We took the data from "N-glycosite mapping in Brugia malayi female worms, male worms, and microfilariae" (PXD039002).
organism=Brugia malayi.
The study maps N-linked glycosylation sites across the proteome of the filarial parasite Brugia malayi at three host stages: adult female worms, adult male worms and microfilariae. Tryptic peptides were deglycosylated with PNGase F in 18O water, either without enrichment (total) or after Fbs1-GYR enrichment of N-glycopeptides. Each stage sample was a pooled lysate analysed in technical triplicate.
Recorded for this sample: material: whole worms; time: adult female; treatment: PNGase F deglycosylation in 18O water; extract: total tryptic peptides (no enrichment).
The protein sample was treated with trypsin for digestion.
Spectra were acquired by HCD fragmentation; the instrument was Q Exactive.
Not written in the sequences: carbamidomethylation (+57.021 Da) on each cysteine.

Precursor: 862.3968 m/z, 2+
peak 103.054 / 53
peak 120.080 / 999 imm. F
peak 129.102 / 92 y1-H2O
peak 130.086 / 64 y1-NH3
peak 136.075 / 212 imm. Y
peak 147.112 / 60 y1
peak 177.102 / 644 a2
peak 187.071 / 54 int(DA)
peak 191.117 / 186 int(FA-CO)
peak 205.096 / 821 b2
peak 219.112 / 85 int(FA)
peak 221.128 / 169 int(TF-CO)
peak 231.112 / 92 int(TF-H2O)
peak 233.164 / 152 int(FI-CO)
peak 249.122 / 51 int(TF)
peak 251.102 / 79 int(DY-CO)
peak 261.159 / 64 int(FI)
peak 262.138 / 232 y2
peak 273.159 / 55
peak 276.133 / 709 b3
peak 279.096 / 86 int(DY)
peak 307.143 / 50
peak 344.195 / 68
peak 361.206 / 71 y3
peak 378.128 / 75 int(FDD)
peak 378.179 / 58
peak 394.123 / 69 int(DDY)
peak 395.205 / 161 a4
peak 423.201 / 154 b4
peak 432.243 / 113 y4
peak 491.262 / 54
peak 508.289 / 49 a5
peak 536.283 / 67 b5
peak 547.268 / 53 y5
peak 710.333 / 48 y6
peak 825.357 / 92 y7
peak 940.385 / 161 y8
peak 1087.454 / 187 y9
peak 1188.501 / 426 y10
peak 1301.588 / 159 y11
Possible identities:
* GFAFITFDDYDAVDK [near certain]
Mods: none; Monoisotopic mass: 1722.7777 Da; Mass error: +0.8 ppm; Backbone bonds with an ion: 13 of 14; Residues the ladder does not order: G1-F2